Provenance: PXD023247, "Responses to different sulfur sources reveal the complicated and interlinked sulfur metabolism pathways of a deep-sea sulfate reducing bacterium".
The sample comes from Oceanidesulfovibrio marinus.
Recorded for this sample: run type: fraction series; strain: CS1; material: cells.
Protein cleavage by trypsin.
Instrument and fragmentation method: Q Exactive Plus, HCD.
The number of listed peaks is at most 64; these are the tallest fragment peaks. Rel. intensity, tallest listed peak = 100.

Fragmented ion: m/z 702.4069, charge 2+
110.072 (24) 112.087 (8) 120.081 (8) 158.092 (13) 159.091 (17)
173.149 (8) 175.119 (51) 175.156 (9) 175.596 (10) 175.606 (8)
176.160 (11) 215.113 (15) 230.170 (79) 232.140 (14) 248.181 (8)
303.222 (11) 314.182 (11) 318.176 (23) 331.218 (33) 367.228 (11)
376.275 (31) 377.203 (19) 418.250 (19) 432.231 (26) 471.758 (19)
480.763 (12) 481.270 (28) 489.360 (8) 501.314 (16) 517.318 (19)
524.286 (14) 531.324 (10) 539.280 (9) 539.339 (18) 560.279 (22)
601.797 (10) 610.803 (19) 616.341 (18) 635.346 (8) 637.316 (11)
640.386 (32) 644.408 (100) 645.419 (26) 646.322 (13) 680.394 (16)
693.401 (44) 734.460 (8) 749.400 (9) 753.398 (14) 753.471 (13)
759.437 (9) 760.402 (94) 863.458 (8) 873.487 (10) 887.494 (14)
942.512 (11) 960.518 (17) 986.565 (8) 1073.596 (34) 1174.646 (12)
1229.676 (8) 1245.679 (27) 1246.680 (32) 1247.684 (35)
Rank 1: (tmt)-TSVQDISLVGR
Confidence in the match: confident
Formula: C57[13C]4H107N16[15N]O20 | Calculated monoisotopic mass: 1402.7983 Da | Precursor error: +0.7 ppm | Cleavages seen: 10 of 10 | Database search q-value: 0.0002 | Protein: DNA gyrase subunit A (gyrA, A0A6P1ZJT4) | Residues: 789-799 | Organism: Oceanidesulfovibrio marinus | Order taken from the database: none
Labelled peaks:
| m/z | ion |
|---|---|
| 112.087 | R-NH3 immonium |
| 158.092 | y1-NH3 |
| 175.119 | y1 |
| 215.113 | y2-NH3 |
| 230.170 | whole tag |
| 232.140 | y2 |
| 303.222 | a1 |
| 314.182 | y3-NH3 |
| 331.218 | b1 |
| 418.250 | b2 |
| 517.318 | b3 |
| 531.324 | y5 |
| 644.408 | y6 |
| 693.401 | precursor-H2O²⁺ |
| 759.437 | y7 |
| 760.402 | b5 |
| 873.487 | b6 |
| 887.494 | y8 |
| 942.512 | b7-H2O |
| 960.518 | b7 |
| 986.565 | y9 |
| 1073.596 | b8 |
Looks chimeric with: (tmt)-HNPGIDVDEFHDVINR (3+), giving b2 481.270, y4 501.314, y5 616.341, b4 635.346, y6 753.398, b6 863.458